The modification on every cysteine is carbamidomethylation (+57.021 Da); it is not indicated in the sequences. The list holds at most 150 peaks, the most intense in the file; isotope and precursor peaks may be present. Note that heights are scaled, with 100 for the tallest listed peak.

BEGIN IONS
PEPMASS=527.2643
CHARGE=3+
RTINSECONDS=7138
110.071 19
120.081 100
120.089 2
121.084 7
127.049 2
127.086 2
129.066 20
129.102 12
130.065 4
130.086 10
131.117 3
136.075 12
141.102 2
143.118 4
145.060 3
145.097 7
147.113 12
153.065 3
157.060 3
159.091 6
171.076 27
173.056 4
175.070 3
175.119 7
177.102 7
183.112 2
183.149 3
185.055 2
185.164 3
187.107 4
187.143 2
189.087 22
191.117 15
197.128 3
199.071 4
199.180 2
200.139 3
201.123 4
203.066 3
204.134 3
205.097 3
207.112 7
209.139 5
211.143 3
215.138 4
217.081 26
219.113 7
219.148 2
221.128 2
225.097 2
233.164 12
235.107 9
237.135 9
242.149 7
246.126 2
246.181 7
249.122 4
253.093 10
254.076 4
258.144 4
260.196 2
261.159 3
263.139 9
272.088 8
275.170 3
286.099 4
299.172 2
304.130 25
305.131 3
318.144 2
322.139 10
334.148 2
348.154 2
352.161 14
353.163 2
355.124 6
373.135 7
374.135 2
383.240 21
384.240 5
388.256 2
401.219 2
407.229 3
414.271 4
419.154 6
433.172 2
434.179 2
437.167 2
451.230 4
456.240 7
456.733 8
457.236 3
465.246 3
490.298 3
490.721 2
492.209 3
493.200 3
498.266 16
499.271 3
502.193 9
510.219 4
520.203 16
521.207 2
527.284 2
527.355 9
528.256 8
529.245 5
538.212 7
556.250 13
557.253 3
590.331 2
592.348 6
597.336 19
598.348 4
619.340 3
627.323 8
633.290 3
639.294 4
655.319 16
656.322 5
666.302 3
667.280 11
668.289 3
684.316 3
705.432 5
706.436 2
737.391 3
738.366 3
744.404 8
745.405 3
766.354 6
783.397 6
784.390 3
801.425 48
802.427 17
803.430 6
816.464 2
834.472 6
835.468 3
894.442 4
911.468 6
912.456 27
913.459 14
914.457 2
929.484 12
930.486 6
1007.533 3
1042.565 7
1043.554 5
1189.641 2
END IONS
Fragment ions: 147.113 y(1), 246.181 y(2), 383.240 y(3), 498.266 y(4), 597.336 y(5), 299.172 y(5)^2+, 744.404 y(6), 801.425 y(7), 401.219 y(7)^2+, 929.484 y(8), 465.246 y(8)^2+, 1042.565 y(9), 1189.641 y(10), 217.081 b(2), 538.212 b(5), 129.102 y(1)-H2O, 130.086 y(1)-NH3, 784.390 y(7)-NH3, 911.468 y(8)-H2O, 912.456 y(8)-NH3, 456.240 y(8)-H2O^2+, 456.733 y(8)-NH3^2+, 199.071 b(2)-H2O, 286.099 b(3)-H2O, 373.135 b(4)-H2O, 520.203 b(5)-H2O, 633.290 b(6)-H2O, 189.087 a(2), 510.219 a(5), 157.060 int. SS-H2O, 175.070 int. SS, 177.102 int. GF-CO, 185.055 int. N(deam)S-H2O, 203.066 int. N(deam)S, 205.097 int. GF, 207.112 int. SF-CO, 209.139 int. HV-CO, 225.097 int. DH-CO, 233.164 int. FI-CO, 235.107 int. SF, 237.135 int. HV, 242.149 int. IQ, 253.093 int. DH, 261.159 int. FI, 304.130 int. SSF-H2O, 322.139 int. SSF, 352.161 int. VDH, 437.167 int. N(deam)SSF, 451.230 int. VDHV, 110.071 imm H, 120.081 imm F, 121.084 imm F iso1, 305.131 int. SSF-H2O iso1, 353.163 int. VDH iso1, 374.135 b(4)-H2O iso1, 384.240 y(3) iso1, 457.236 y(8)-NH3^2+ iso1, 499.271 y(4) iso1, 521.207 b(5)-H2O iso1, 745.405 y(6) iso1, 802.427 y(7) iso1, 803.430 y(7) iso2, 913.459 y(8)-NH3 iso1, 914.457 y(8)-NH3 iso2, 930.486 y(8) iso1
Putative peptide: TN(deam)SSFIQGFVDHVK
How sure: 0.98
Other contenders: none found
PTMs: deamidation on N2 | Molecular formula: C71H106N18O23 | Theoretical neutral mass: 1578.7678 Da | Error: +2.1 ppm | Matched intensity: 61% | Cleavages seen: 11 of 13 | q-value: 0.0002 | Residues the ladder does not order: T1-N2

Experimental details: The sample analysed here came from Mus musculus. Sample details: genotype: wild type. Digest: trypsin. The spectra come from Q Exactive Plus, and fragmentation was by HCD.